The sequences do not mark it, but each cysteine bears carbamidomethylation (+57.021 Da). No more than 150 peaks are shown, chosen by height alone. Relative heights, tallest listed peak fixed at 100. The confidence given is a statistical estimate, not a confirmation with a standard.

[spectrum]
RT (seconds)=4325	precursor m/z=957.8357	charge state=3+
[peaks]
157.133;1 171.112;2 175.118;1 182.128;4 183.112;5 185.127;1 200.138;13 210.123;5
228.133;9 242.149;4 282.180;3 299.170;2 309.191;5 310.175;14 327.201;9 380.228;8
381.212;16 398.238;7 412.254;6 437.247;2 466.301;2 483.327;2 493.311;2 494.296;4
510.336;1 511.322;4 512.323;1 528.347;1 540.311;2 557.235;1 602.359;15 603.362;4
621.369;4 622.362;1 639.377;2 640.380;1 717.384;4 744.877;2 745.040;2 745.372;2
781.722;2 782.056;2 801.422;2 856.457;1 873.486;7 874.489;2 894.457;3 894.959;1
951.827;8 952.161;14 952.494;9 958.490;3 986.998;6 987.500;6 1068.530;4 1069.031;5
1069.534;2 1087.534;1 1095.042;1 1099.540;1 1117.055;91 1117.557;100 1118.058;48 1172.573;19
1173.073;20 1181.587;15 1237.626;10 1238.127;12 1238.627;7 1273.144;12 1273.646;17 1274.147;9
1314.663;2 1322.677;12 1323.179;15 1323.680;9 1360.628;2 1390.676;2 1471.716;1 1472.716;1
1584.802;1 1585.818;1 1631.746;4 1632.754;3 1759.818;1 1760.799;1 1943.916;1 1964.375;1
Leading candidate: QVVALQPYGGAWLNSWLDRDLGISGR (99%)
Mass error: +0.9 ppm
Intensity explained: 90%
Species: Mycolicibacterium smegmatis
Explained peaks: 1117.557 is y20(2+)+i, 1117.055 is y20(2+), 1118.058 is y20(2+)+2i, 1173.073 is y21-17(2+)+i, 1172.573 is y21-17(2+), 1273.646 is y23(2+)+i, 381.212 is b4-17, 1323.179 is y24(2+)+i, 602.359 is y6, 952.161 is precursor-18(3+)+i, 310.175 is b3-17, 200.138 is a2, 1238.127 is y22(2+)+i, 1322.677 is y24(2+), 1273.144 is y23(2+), 1237.626 is y22(2+), 1323.680 is y24(2+)+2i, 952.494 is precursor-18(3+)+2i, 228.133 is b2, 327.201 is b3, 1274.147 is y23(2+)+2i, 380.228 is b4-18, 951.827 is precursor-18(3+), 398.238 is b4, 1238.627 is y22(2+)+2i, 873.486 is y8, 986.998 is y18(2+), 412.254 is internal-VALQ, 987.500 is y18(2+)+i, 309.191 is b3-18, 210.123 is b2-18, 1069.031 is y19(2+)+i, 511.322 is b5, 1068.530 is y19(2+), 242.149 is internal-LQ, 603.362 is y6+i, 621.369 is b6-18, 494.296 is b5-17, 717.384 is y7, 894.457 is y15(2+), 745.372 is y13(2+)+i, 874.489 is y8+i, 1069.534 is y19(2+)+2i, 493.311 is b5-18, 483.327 is a5, 639.377 is b6, 437.247 is y8(2+), 171.112 is internal-VA, 744.877 is y13(2+), 801.422 is y14(2+), 185.127 is internal-AL, 175.118 is y1, 1472.716 is y13-17+i, 1584.802 is b15, 894.959 is y15(2+)+i, 512.323 is b5+i, 1471.716 is y13-17, 157.133 is internal-AL-28, 640.380 is b6+i, 856.457 is y8-17, 1585.818 is b15+i

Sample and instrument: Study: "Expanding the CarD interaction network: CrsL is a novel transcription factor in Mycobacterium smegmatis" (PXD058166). The sample derives from Mycolicibacterium smegmatis. The digestion used trypsin. The spectra come from Orbitrap Fusion Lumos, and fragmentation was by HCD.